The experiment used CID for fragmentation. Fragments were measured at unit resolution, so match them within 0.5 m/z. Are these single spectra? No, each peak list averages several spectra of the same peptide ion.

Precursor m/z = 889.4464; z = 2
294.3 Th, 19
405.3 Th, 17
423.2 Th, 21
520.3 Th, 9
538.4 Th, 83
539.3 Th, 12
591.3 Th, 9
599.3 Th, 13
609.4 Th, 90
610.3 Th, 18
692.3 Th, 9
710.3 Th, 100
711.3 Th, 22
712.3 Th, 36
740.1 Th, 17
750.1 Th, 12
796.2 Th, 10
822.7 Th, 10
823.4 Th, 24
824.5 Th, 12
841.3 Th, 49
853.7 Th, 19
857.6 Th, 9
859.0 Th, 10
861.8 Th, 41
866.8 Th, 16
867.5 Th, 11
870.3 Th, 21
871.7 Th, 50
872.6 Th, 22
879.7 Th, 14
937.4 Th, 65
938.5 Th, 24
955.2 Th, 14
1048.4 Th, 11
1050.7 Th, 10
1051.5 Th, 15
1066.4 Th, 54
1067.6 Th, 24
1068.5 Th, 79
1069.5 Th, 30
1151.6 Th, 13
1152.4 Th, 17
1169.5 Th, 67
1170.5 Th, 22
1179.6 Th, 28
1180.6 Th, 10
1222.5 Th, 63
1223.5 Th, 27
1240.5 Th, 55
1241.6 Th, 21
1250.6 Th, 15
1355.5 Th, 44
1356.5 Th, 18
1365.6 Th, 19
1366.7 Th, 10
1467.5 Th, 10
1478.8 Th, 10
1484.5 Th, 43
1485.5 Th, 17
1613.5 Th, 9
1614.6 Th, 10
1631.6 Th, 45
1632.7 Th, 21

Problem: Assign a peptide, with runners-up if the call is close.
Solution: DAILDALENLTADEFK
Chance of being right: 99%

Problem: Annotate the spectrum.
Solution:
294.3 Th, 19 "y2"
405.3 Th, 17 "n/a"
423.2 Th, 21 "y3"
520.3 Th, 9 "n/a"
538.4 Th, 83 "y4"
539.3 Th, 12 "y4 isotope"
591.3 Th, 9 "n/a"
599.3 Th, 13 "b6"
609.4 Th, 90 "y5"
610.3 Th, 18 "y5 isotope"
692.3 Th, 9 "y6-H2O"
710.3 Th, 100 "y6"
711.3 Th, 22 "y6 isotope"
712.3 Th, 36 "b7"
740.1 Th, 17 "y13++"
750.1 Th, 12 "n/a"
796.2 Th, 10 "n/a"
822.7 Th, 10 "n/a"
823.4 Th, 24 "y7"
824.5 Th, 12 "y7 isotope"
841.3 Th, 49 "b8"
853.7 Th, 19 "n/a"
857.6 Th, 9 "n/a"
859.0 Th, 10 "n/a"
861.8 Th, 41 "n/a"
866.8 Th, 16 "n/a"
867.5 Th, 11 "n/a"
870.3 Th, 21 "n/a"
871.7 Th, 50 "n/a"
872.6 Th, 22 "n/a"
879.7 Th, 14 "n/a"
937.4 Th, 65 "y8"
938.5 Th, 24 "y8 isotope"
955.2 Th, 14 "b9"
1048.4 Th, 11 "y9-H2O"
1050.7 Th, 10 "n/a"
1051.5 Th, 15 "b10-NH3"
1066.4 Th, 54 "y9"
1067.6 Th, 24 "y9 isotope"
1068.5 Th, 79 "b10"
1069.5 Th, 30 "b10 isotope"
1151.6 Th, 13 "b11-H2O"
1152.4 Th, 17 "b11-NH3"
1169.5 Th, 67 "b11"
1170.5 Th, 22 "b11 isotope"
1179.6 Th, 28 "y10"
1180.6 Th, 10 "y10 isotope"
1222.5 Th, 63 "b12-H2O"
1223.5 Th, 27 "n/a"
1240.5 Th, 55 "b12"
1241.6 Th, 21 "b12 isotope"
1250.6 Th, 15 "y11"
1355.5 Th, 44 "b13"
1356.5 Th, 18 "b13 isotope"
1365.6 Th, 19 "y12"
1366.7 Th, 10 "y12 isotope"
1467.5 Th, 10 "b14-NH3"
1478.8 Th, 10 "y13"
1484.5 Th, 43 "b14"
1485.5 Th, 17 "b14 isotope"
1613.5 Th, 9 "n/a"
1614.6 Th, 10 "b15-NH3"
1631.6 Th, 45 "b15"
1632.7 Th, 21 "b15 isotope"

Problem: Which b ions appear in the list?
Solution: b6, b7, b8, b9, b10, b11, b12, b13, b14 and b15.